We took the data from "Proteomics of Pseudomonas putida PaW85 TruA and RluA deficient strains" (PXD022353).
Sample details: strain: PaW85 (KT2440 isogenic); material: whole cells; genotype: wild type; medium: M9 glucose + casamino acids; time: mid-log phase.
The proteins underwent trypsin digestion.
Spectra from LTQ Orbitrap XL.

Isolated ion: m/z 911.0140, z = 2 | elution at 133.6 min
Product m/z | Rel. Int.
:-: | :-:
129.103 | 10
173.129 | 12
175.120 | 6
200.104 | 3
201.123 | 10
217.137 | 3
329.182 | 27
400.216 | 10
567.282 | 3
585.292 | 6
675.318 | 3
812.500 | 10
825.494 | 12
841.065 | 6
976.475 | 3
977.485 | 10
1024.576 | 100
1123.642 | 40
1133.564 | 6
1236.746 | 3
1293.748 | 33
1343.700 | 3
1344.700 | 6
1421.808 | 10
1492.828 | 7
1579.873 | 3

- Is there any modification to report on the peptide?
  Nope.

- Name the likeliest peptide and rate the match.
  SIQAQGIVPDIEVRPAK
How sure: confident

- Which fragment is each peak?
  129.10 (y1-H2O), 173.13 (a2), 200.10 (int QA), 201.12 (b2), 329.18 (b3), 400.22 (b4), 567.28 (b6-H2O), 585.29 (b6), 812.50 (y7), 1024.58 (y9), 1123.64 (y10), 1236.75 (y11), 1293.75 (y12), 1421.81 (y13), 1492.83 (y14)

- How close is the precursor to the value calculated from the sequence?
  The expected m/z is 911.0151, making the error -1.2 ppm.

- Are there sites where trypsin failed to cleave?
  Zero.

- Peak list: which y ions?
  y7, y9, y10, y11, y12, y13 and y14.